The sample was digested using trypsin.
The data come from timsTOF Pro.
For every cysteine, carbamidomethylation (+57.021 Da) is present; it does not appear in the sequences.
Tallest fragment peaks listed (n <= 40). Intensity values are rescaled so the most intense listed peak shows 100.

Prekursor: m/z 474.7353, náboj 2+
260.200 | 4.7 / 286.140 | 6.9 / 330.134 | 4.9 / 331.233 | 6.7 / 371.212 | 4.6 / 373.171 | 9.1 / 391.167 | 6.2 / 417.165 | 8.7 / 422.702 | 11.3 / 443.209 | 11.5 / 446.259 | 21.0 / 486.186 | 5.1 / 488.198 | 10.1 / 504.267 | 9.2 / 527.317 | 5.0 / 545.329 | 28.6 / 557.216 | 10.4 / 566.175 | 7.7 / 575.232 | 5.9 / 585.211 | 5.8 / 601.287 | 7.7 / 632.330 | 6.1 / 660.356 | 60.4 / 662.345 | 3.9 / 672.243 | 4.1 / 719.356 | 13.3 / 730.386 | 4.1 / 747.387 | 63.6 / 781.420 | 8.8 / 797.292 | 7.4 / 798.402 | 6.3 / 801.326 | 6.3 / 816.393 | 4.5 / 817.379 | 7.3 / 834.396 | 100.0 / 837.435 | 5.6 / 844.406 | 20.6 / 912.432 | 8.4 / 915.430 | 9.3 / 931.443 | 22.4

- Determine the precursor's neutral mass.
  That works out to 947.456 Da: (m/z − 1.00728) × 2.

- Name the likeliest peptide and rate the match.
  NSSDVDAIK, 99%

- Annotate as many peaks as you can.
  260.200 -> y2+; 286.140 -> int(VDA); 331.233 -> y3+; 446.259 -> y4+; 486.186 -> b5-NH3+; 527.317 -> y5-H2O+; 545.329 -> y5+; 660.356 -> y6+; 672.243 -> b7-NH3+; 747.387 -> y7+

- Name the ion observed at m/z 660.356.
  m/z 660.356: y6+, the last 6 residues (DVDAIK), charge 1+.

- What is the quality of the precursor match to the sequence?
  The calculated m/z is 474.7353, so the error is +0.1 ppm.